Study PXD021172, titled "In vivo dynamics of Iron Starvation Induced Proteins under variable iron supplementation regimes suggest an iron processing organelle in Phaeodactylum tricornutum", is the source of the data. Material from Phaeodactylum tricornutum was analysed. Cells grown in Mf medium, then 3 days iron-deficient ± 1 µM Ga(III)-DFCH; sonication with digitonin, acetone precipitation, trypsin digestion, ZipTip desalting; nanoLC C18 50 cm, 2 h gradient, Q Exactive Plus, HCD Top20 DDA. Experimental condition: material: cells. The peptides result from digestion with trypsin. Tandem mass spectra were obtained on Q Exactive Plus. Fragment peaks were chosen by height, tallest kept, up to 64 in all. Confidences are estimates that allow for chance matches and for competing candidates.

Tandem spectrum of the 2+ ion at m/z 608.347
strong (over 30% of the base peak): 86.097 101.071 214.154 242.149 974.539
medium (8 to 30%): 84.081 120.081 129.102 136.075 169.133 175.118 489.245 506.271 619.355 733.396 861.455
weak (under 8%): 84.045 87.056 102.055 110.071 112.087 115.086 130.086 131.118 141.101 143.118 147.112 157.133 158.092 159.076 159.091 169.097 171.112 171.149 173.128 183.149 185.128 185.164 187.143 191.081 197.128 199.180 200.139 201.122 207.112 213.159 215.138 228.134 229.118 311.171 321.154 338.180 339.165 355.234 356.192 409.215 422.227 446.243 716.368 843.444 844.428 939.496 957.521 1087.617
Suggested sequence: [Carbamidomethyl]-AILQNLPAYR, good, 85% / something else, speculative, 15%
Modifications: carbamidomethylation on the N-terminus
Formula: C55H90N16O15
Explained intensity: 76%
Precursor neutral mass: 1214.679 Da
Order taken from the database: none
Labelled peaks: 214.154 [a2]; 86.097 [immonium L/I]; 974.539 [y8]; 242.149 [b2]; 101.071 [a1]; 861.455 [y7]; 506.271 [y4]; 733.396 [y6]; 175.118 [y1]; 136.075 [immonium Y]; 489.245 [y4-NH3]; 619.355 [y5]; 84.045 [immonium Q-NH3]; 356.192 [internal LQN]; 844.428 [y7-NH3]; 355.234 [b3]; 957.521 [y8-NH3]; 169.097 [internal PA]; 228.134 [internal NL]; 158.092 [y1-NH3]; 141.101 [internal PA-CO]; 87.056 [immonium N]; 200.139 [internal NL-CO]; 716.368 [y6-NH3]; 409.215 [y3]; 321.154 [y2-NH3]; 1087.617 [y9]; 338.180 [y2]; 112.087 [immonium R-NH3]